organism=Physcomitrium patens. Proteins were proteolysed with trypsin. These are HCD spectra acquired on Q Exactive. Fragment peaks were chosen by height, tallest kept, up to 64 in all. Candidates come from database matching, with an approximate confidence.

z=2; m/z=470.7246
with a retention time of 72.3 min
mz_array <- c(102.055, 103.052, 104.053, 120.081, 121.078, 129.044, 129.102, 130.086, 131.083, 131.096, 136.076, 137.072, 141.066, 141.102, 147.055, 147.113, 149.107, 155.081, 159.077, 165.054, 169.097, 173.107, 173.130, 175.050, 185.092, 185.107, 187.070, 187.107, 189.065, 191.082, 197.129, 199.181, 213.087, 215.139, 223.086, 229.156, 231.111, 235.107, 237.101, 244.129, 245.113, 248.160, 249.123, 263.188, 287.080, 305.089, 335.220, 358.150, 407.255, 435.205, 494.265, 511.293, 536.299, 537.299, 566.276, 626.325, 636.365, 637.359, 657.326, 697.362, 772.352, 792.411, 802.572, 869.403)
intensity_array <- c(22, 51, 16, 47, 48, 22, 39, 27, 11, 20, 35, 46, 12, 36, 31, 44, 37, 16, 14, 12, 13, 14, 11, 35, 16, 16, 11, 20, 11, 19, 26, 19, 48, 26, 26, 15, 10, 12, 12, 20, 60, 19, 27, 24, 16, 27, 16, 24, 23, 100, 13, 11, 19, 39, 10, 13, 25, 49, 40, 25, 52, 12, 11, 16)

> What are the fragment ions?
102.055 -> imm(E); 120.081 -> imm(F); 129.102 -> y1-18; 130.086 -> y1-17; 136.076 -> imm(Y); 141.102 -> a2; 147.113 -> y1; 169.097 -> b2; 435.205 -> y7^2+; 494.265 -> y4; 657.326 -> y5; 772.352 -> y6; 869.403 -> y7

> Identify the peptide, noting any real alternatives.
APDYAFEK, probability 98%

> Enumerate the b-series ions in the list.
b2.

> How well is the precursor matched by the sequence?
m/z calculated: 470.7242. Resulting error: +0.9 ppm.

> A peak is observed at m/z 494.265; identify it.
The annotation at m/z 494.265 is y4, which stands for the last 4 residues (AFEK), charge 1+.

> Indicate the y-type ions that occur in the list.
y1, y4, y5, y6 and y7.